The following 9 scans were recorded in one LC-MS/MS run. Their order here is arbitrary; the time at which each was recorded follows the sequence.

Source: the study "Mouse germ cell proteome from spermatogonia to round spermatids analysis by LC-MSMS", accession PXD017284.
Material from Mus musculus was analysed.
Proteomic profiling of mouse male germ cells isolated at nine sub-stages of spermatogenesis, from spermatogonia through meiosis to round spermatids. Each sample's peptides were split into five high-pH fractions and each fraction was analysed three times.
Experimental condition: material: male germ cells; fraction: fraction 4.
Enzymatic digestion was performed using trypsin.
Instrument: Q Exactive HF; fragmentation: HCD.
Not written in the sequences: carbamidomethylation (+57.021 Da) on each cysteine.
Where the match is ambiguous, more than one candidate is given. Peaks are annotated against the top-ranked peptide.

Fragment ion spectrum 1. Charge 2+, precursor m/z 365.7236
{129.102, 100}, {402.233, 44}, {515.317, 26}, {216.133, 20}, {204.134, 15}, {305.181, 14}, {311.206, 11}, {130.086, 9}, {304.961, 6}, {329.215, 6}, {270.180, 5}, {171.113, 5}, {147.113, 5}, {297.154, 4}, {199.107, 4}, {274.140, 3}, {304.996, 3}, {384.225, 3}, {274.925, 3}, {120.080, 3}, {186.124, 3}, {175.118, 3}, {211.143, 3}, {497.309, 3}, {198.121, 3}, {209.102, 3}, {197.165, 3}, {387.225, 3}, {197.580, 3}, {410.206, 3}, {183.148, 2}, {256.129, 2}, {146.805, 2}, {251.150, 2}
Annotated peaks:
- 147.113: y(1)+
- 204.134: y(2)+
- 305.181: y(3)+
- 402.233: y(4)+
- 515.317: y(5)+
- 216.133: b(2)+
- 329.215: b(3)+
- 129.102: y(1)-H2O+
- 130.086: y(1)-NH3+
- 186.124: y(2)-H2O+
- 384.225: y(4)-H2O+
- 497.309: y(5)-H2O+
- 198.121: b(2)-H2O+
- 199.107: b(2)-NH3+
- 311.206: b(3)-H2O+
- 183.148: int. LP-CO
- 211.143: int. LP
- 256.129: int. PTG
Best hit: SKLPTGK - 99%
Elution time: 13.3 minutes

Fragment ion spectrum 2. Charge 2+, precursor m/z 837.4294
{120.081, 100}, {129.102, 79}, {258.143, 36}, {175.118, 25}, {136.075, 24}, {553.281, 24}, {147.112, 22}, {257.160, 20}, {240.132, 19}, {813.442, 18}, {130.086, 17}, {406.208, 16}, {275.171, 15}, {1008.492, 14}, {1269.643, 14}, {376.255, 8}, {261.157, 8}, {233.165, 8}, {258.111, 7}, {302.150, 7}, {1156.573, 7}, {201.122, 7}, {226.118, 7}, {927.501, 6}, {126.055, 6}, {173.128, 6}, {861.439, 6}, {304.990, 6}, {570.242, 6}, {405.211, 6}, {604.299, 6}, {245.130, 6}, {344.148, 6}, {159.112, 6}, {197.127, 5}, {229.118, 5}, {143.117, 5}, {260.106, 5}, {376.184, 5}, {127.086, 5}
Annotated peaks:
- 147.112: y(1)+
- 275.171: y(2)+
- 406.208: y(3)+
- 553.281: y(4)+
- 813.442: y(6)+
- 1156.573: y(9)+
- 1269.643: y(10)+
- 258.143: b(2)+
- 405.211: b(3)+
- 861.439: b(7)+
- 1008.492: b(8)+
- 129.102: y(1)-H2O+
- 130.086: y(1)-NH3+
- 257.160: y(2)-H2O+
- 240.132: b(2)-H2O+
- 201.122: int. LD-CO
- 229.118: int. LD
- 233.165: int. FL-CO
- 260.106: int. MQ
- 261.157: int. FL
- 376.184: int. FLD
- 120.081: imm(F)
Best hit: KEFLDDLFIFMQK - 99%
Elution time: 84.8 minutes

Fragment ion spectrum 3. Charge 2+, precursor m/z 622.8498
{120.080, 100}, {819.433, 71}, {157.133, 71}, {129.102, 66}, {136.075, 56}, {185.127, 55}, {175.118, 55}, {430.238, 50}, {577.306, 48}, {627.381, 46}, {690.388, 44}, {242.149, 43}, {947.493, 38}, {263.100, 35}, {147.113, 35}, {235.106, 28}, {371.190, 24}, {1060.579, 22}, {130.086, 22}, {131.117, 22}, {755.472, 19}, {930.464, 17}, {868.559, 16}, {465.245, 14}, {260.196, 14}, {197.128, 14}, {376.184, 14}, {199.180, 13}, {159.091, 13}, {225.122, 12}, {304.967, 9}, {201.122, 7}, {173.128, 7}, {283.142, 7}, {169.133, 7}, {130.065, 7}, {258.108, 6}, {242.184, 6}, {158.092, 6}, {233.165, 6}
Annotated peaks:
- 175.118: y(1)+
- 430.238: y(4)+
- 577.306: y(5)+
- 690.388: y(6)+
- 819.433: y(7)+
- 947.493: y(8)+
- 1060.579: y(9)+
- 185.127: b(2)+
- 158.092: y(1)-NH3+
- 930.464: y(8)-NH3+
- 465.245: y(8)-H2O++
- 157.133: a(2)+
- 242.149: int. LQ
- 258.108: int. QE
- 371.190: int. LQE
- 120.080: imm(F)
Best hit: AILQEIFPSAR - 99%
Elution time: 75.4 minutes

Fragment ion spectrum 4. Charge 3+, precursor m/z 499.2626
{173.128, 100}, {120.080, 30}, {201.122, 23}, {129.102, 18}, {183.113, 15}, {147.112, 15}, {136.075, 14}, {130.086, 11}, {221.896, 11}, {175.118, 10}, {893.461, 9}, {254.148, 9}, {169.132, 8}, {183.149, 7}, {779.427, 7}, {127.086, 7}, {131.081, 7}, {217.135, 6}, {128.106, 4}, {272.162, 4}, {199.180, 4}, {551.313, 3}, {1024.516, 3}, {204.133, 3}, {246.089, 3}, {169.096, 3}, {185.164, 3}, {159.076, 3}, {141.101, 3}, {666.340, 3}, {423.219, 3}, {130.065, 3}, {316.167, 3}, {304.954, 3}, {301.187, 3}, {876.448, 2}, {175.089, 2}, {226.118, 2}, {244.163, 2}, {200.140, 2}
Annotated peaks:
- 147.112: y(1)+
- 423.219: y(3)+
- 551.313: y(4)+
- 666.340: y(5)+
- 779.427: y(6)+
- 893.461: y(7)+
- 1024.516: y(8)+
- 201.122: b(2)+
- 129.102: y(1)-H2O+
- 130.086: y(1)-NH3+
- 130.065: y(2)-NH3++
- 876.448: y(7)-NH3+
- 183.113: b(2)-H2O+
- 173.128: a(2)+
- 131.081: int. SA-CO
- 159.076: int. SA
- 246.089: int. MN
- 120.080: imm(F)
Best hit: SILSAMNLDKFEK - 99%
Elution time: 71.6 minutes

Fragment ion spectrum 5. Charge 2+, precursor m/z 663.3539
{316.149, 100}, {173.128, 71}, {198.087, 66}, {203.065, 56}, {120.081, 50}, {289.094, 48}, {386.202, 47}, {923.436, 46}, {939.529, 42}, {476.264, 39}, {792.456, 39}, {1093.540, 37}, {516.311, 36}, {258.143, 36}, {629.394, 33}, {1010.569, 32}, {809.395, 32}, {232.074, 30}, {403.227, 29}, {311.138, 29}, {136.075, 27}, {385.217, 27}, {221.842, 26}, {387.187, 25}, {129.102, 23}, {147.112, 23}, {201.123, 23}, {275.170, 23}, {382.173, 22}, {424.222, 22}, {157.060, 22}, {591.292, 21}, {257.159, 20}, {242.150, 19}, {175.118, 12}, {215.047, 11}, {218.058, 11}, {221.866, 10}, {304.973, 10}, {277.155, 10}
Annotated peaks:
- 147.112: y(1)+
- 275.170: y(2)+
- 403.227: y(3)+
- 516.311: y(4)+
- 629.394: y(5)+
- 792.456: y(6)+
- 939.529: y(7)+
- 1010.569: y(8)+
- 203.065: b(2)+
- 316.149: b(3)+
- 387.187: b(4)+
- 129.102: y(1)-H2O+
- 257.159: y(2)-H2O+
- 258.143: y(2)-NH3+
- 385.217: y(3)-H2O+
- 386.202: y(3)-NH3+
- 242.150: int. LQ
- 277.155: int. YL
- 311.138: int. FY
- 382.173: int. AFY
- 424.222: int. FYL
- 120.081: imm(F)
- 136.075: imm(Y)
Best hit: SDLAFYLLQQK - 99%
Apparently also in the isolation window: ACGLNFADLMGR, charge 2, m/z 662.81; its peaks: y(1)+ 175.118, b(2)+ 232.074, b(3)+ 289.094, y(4)+ 476.264, y(5)+ 591.292, y(7)+ 809.395, y(8)+ 923.436, y(10)+ 1093.540
Elution time: 76.2 minutes

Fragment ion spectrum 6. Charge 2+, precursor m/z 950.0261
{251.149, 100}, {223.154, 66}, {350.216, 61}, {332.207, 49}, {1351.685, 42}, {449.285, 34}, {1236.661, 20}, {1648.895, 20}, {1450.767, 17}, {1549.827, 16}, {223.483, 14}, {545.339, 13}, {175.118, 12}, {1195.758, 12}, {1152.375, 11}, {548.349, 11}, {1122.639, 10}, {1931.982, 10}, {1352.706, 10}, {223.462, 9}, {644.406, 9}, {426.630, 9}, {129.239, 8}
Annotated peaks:
- 175.118: y(1)+
- 545.339: y(5)+
- 644.406: y(6)+
- 1122.639: y(10)+
- 1236.661: y(11)+
- 1351.685: y(12)+
- 1450.767: y(13)+
- 1549.827: y(14)+
- 1648.895: y(15)+
- 251.149: b(2)+
- 350.216: b(3)+
- 449.285: b(4)+
- 548.349: b(5)+
- 332.207: b(3)-H2O+
- 223.154: a(2)+
Best hit: HLVVVDNHNQVVGLVTR - 99%
Elution time: 50.2 minutes

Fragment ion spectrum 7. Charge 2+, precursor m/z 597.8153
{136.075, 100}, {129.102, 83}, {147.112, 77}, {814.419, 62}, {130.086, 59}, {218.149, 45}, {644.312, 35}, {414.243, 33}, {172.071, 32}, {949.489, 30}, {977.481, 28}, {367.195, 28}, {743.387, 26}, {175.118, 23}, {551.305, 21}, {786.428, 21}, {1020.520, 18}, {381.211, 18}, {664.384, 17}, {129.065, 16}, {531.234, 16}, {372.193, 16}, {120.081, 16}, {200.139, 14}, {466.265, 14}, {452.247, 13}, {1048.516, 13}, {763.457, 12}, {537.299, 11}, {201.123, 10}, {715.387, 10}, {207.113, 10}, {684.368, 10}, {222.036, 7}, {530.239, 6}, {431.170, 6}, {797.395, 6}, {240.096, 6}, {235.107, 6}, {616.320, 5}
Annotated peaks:
- 147.112: y(1)+
- 218.149: y(2)+
- 381.211: y(3)+
- 452.247: y(4)+
- 531.234: b(4)+
- 644.312: b(5)+
- 743.387: b(6)+
- 372.193: b(6)++
- 814.419: b(7)+
- 977.481: b(8)+
- 1048.516: b(9)+
- 129.102: y(1)-H2O+
- 130.086: y(1)-NH3+
- 200.139: y(2)-H2O+
- 201.123: y(2)-NH3+
- 1020.520: y(9)-H2O+
- 797.395: b(7)-NH3+
- 616.320: a(5)+
- 715.387: a(6)+
- 786.428: a(7)+
- 949.489: a(8)+
- 207.113: int. AY-CO
- 235.107: int. AY
- 136.075: imm(Y)
Best hit: RMENLVAYAK - 99%
Elution time: 38.2 minutes

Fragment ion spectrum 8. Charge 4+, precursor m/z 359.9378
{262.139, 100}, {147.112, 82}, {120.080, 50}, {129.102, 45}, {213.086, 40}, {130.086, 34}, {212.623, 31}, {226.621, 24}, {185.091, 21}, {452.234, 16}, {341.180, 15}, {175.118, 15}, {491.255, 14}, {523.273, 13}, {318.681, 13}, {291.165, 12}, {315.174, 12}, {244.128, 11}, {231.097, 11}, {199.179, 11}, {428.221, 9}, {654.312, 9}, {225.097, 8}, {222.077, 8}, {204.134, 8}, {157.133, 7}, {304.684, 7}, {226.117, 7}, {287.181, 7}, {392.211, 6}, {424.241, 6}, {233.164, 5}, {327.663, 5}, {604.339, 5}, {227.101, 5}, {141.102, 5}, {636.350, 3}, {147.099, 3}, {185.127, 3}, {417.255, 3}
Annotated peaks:
- 147.112: y(1)+
- 204.134: y(2)+
- 291.165: y(3)+
- 428.221: y(4)+
- 654.312: y(6)+
- 327.663: y(6)++
- 315.174: b(3)+
- 452.234: b(4)+
- 226.621: b(4)++
- 523.273: b(5)+
- 262.139: b(5)++
- 636.350: b(6)+
- 318.681: b(6)++
- 392.211: b(7)++
- 129.102: y(1)-H2O+
- 130.086: y(1)-NH3+
- 287.181: a(3)+
- 424.241: a(4)+
- 157.133: int. AL-CO
- 185.127: int. AL
- 225.097: int. SH
- 227.101: int. PE
- 120.080: imm(F)
Best hit: RASHALFPEHSGK - 99%
Elution time: 17.5 minutes

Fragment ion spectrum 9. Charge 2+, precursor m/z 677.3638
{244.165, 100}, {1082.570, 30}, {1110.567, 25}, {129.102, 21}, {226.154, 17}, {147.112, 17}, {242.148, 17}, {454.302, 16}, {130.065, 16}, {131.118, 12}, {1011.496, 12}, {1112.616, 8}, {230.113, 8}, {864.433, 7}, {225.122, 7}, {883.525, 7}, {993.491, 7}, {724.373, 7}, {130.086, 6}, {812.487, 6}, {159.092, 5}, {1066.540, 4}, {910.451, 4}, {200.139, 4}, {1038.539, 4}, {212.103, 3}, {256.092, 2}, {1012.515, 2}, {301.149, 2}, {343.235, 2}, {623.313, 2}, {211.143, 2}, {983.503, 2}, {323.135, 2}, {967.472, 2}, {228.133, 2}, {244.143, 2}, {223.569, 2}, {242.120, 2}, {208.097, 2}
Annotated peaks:
- 147.112: y(1)+
- 244.165: y(2)+
- 343.235: y(3)+
- 228.133: b(2)+
- 724.373: b(6)+
- 910.451: b(7)+
- 1011.496: b(8)+
- 1110.567: b(9)+
- 129.102: y(1)-H2O+
- 130.086: y(1)-NH3+
- 226.154: y(2)-H2O+
- 993.491: b(8)-H2O+
- 200.139: a(2)+
- 983.503: a(8)+
- 1082.570: a(9)+
- 212.103: int. PN
- 159.092: imm(W)
Best hit: NIRPNEWTVPK - 99%
Elution time: 42.4 minutes